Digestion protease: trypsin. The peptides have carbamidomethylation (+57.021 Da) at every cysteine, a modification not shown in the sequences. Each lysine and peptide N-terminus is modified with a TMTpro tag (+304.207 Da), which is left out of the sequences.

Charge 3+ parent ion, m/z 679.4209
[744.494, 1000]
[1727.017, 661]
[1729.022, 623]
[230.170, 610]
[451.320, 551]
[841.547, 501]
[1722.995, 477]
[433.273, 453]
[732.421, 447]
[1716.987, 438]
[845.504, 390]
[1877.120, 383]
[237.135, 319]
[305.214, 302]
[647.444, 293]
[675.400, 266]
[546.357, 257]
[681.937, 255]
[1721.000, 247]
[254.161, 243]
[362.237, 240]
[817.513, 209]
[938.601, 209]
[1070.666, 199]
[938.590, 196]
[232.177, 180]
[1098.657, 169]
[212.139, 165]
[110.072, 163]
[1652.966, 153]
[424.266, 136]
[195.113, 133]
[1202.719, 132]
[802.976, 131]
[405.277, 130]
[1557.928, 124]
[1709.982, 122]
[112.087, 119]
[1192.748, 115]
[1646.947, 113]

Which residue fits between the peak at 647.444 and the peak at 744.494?
The spacing of 97.050 matches proline (P), whose residue mass is 97.053.

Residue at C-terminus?
K (lysine).

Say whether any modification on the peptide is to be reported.
Negative.

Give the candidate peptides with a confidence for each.
GALEGLPRPPPPVK
How sure: 0.99

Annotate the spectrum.
imm(R-NH3)	112.087
int PP	195.113
int PR	254.161
intact tag	305.214
b1	362.237
a2	405.277
int GLPR	424.266
b2	433.273
y1	451.320
b3	546.357
y3	647.444
b4	675.400
b5	732.421
y4	744.494
a6	817.513
y5	841.547
b6	845.504
y6	938.601
a8	1070.666
b8	1098.657

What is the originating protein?
Xaa-Arg dipeptidase (PM20D2, Q8IYS1), residues 142 to 155.

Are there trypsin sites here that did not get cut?
No missed cleavages.

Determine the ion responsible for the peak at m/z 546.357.
m/z: 546.357 | Ion: b3 | Description: the first 3 residues (GAL), charge 1+

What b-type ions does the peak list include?
b1, b2, b3, b4, b5, b6 and b8.